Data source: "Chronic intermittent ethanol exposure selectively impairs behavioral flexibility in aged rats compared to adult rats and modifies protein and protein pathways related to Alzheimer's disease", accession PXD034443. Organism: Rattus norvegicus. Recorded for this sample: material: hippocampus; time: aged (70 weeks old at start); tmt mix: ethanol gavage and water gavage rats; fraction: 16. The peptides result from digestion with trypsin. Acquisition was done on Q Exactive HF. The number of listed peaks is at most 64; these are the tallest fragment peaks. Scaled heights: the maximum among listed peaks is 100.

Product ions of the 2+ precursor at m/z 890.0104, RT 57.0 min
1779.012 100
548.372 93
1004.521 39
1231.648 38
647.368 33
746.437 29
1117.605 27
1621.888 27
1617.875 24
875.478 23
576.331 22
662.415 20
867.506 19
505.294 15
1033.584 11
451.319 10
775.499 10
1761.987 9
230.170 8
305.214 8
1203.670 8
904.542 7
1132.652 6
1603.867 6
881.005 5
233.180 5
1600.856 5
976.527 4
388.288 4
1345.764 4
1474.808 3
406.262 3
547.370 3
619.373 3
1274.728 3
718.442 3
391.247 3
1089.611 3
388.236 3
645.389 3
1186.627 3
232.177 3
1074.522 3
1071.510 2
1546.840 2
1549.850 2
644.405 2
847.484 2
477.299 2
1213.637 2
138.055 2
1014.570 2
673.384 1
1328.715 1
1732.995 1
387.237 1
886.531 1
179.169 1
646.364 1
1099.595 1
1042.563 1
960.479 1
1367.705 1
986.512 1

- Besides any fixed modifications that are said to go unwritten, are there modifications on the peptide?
  Yes, the peptide is modified: a TMTpro tag on the N-terminus and a TMTpro tag on K11.

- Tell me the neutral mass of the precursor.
  Neutral mass = 2 × (m/z − 1.00728) = 1778.006 Da.

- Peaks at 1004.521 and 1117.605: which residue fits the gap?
  Here the gap is 113.084, a match for leucine or isoleucine (L/I) with its residue mass of 113.084.

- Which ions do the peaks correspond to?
  y1+ +K[TMTpro] at 451.319, y2+ +P at 548.372, y3+ +N at 662.415, y4+ +L at 775.499, y5+ +E at 904.542, y6+ +E at 1033.584, y7+ +V at 1132.652, y9+ +AA at 1274.728, y10+ +A at 1345.764, y10++ at 673.384, b2+ +[TMTpro]-EA at 505.294, b3+ +A at 576.331, b4+ +A at 647.368, b5+ +V at 746.437, b6+ +E at 875.478, b7+ +E at 1004.521, b8+ +L at 1117.605, b9+ +N at 1231.648, y3-H2O+ at 644.405, y3-NH3+ at 645.389, y5-H2O+ at 886.531, b7-H2O+ at 986.512, b8-H2O+ at 1099.595, b9-H2O+ at 1213.637, a1+ at 406.262, a2+ at 477.299, a4+ at 619.373, a5+ at 718.442, a6+ at 847.484, a7+ at 976.527, a8+ at 1089.611, precursor-H2O++ at 881.005, precursor+ at 1779.012, cleaved tag at 305.214

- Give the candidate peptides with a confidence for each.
  * [TMTpro]-EAAAVEELNPK[TMTpro] 0.99

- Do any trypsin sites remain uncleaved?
  None present.

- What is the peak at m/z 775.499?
  The peak at m/z 775.499 comes from y4+, that is, the last 4 residues (LNPK), charge 1+.